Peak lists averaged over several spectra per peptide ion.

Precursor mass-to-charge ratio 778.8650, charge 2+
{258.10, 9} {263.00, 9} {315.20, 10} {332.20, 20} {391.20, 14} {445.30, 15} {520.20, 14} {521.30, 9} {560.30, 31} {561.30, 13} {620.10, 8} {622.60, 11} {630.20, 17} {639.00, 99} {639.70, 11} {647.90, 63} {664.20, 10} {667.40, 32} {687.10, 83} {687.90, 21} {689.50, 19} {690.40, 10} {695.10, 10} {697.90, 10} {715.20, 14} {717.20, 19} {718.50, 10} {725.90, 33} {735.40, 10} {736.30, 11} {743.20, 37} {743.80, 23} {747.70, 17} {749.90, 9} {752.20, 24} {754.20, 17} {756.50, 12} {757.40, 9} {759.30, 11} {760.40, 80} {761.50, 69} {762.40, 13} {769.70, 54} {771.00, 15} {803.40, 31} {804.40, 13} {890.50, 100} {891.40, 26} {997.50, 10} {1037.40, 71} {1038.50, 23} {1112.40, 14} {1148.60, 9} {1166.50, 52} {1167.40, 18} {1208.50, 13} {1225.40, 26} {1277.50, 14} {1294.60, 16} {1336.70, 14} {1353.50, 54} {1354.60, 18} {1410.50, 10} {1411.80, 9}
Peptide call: YVQEFSNEDLQGK
Conf.: confident, 99%
Mods: none
Molecular formula: C68H101N17O25
Theoretical neutral mass: 1555.7155 Da
Bonds covered: 11 of 12
Protein match: Coiled-coil quantitatively-enriched protein 1 (ccq1, Q10432)
Location: 613-625
Protein's organism: Schizosaccharomyces pombe
Fragment matches: y3 332.20, y4 445.30, y5 560.30, y6 689.50, y7 803.40, y8 890.50, y9 1037.40, y10 1166.50, y11 1294.60, y11++ 647.90, b2 263.00, b3 391.20, b4 520.20, b5 667.40, b6 754.20, b8 997.50, b9 1112.40, b10 1225.40, b11 1353.50, b12 1410.50, y3-NH3 315.20, y10-H2O 1148.60, y11-NH3 1277.50, b6-H2O 736.30, b10-NH3 1208.50, b11-NH3 1336.70, parent-H2O++ 769.70, y5 13C 561.30, y6 13C 690.40, y7 13C 804.40, y8 13C 891.40, y9 13C 1038.50, y10 13C 1167.40, b11 13C 1354.60

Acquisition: Organism(s): Schizosaccharomyces pombe. Peptides were fragmented with CID. Fragment tolerance: 0.5 m/z.